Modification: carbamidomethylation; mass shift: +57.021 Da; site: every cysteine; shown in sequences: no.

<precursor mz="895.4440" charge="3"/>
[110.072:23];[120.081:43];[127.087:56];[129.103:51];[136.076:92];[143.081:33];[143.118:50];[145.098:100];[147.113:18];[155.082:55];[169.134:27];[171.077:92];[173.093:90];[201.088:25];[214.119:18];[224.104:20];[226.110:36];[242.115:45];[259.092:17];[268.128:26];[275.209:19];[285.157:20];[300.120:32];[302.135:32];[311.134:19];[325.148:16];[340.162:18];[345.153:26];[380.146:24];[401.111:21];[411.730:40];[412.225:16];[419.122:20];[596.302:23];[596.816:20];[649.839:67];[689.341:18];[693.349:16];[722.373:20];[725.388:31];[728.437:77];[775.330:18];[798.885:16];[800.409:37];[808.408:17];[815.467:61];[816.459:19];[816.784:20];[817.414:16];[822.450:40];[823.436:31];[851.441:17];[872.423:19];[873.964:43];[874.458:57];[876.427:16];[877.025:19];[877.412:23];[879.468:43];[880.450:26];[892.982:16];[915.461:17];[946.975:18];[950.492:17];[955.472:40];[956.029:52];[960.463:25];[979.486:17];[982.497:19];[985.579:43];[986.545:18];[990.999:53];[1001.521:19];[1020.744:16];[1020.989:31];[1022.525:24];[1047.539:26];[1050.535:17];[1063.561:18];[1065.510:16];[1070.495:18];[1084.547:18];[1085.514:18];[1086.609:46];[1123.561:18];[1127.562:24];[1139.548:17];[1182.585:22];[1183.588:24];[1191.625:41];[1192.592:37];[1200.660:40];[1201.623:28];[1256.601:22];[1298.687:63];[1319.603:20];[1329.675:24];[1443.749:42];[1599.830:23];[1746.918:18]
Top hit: TAEECLAYFGVNENTGLSPEQVKK (90%)
Share of listed intensity explained: 41%; Protein: Calcium-transporting ATPase (ATP2A1, A0ABM5GSL3); Taxon: Pogona vitticeps
Fragment assignments:
immonium F	120.081
y(1)-H2O	129.103
immonium Y	136.076
a(2)	145.098
y(1)	147.113
b(2)-H2O	155.082
b(2)	173.093
y(2)	275.209
b(3)	302.135
int(EEC-H2O)	401.111
int(EEC)	419.122
y(13)++	722.373
y(6)	728.437
b(7)	775.330
y(15)++	800.409
y(7)	815.467
y(16)++	873.964
y(17)-NH3++	946.975
y(17)++	955.472
y(18)-NH3++	982.497
y(9)	985.579
y(18)++	990.999
y(19)++	1047.539
y(10)	1086.609
y(20)++	1127.562
y(21)-NH3++	1183.588
y(11)	1200.660
y(22)++	1256.601
y(12)	1329.675
y(13)	1443.749
y(15)	1599.830
y(16)	1746.918

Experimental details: Species in the dataset: Anolis carolinensis and Pogona vitticeps. Conditions of this sample: material: back skin. Digestion of the proteins employed trypsin. Acquisition details: instrument Orbitrap Exploris 480, fragmentation HCD.